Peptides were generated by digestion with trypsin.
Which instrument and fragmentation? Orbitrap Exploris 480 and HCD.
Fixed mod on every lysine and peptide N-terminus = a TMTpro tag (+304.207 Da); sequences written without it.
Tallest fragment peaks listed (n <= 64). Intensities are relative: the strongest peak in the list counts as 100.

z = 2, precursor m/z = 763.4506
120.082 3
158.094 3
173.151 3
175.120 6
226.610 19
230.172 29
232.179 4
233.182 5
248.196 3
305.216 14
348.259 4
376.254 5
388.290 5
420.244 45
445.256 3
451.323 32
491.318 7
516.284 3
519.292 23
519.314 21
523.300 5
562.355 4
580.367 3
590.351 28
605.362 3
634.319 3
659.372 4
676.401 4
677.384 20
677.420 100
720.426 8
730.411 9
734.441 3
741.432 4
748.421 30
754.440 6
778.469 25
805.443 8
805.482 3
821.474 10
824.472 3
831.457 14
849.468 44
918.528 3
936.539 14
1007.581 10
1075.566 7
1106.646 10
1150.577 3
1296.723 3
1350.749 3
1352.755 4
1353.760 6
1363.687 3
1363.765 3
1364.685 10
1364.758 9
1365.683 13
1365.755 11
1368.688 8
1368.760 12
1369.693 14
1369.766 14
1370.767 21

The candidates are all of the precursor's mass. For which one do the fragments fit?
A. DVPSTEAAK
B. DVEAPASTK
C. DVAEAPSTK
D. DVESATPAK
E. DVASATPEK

E fits best.

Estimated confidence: fairly high
Assigned peaks: y1 at 451.323, y2 at 580.367, y3 at 677.420, y4 at 778.469, y6 at 936.539, y7 at 1007.581, y8 at 1106.646, b1 at 420.244, b2 at 519.314, b3 at 590.351, b4 at 677.384, b5 at 748.421, b6 at 849.468, b8 at 1075.566, y6-H2O at 918.528, b4-H2O at 659.372, b5-H2O at 730.411, b6-H2O at 831.457, a2 at 491.318, a3 at 562.355, a5 at 720.426, a6 at 821.474, precursor-H2O(2+) at 754.440, tag ion at 305.216